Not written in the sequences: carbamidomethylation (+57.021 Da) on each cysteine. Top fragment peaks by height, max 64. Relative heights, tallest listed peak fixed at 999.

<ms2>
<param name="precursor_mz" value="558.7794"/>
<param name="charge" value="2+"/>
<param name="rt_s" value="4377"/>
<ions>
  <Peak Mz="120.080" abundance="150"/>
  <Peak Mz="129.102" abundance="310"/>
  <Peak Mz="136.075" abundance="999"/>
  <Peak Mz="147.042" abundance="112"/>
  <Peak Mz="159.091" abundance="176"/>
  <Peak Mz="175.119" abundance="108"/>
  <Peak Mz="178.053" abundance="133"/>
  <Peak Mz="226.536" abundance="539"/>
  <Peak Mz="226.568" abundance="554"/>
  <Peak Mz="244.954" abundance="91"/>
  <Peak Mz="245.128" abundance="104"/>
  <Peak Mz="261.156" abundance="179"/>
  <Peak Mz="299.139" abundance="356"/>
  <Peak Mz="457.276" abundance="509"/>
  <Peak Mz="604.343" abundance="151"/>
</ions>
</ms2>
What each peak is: 261.156 = y2, 457.276 = y4, 604.343 = y5, 129.102 = y1-H2O, 299.139 = a2, 245.128 = internal-FP, 120.080 = imm(F), 136.075 = imm(Y), 159.091 = imm(W)
Rank 1: YYWFPVNK, fairly confident
Formula: C58H73N11O12; Monoisotopic mass: 1115.5440 Da; Mass error: +0.2 ppm; Share of listed intensity explained: 66%; Taxon: Fervidobacterium changbaicum; Precursor neutral mass: 1115.544 Da

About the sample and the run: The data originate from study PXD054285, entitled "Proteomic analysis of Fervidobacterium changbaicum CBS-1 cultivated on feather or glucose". Organism(s): Fervidobacterium changbaicum. Sample conditions: strain: CBS-1; genome: CP026721. Digestion of the proteins employed trypsin. Instrument | Orbitrap Exploris 480.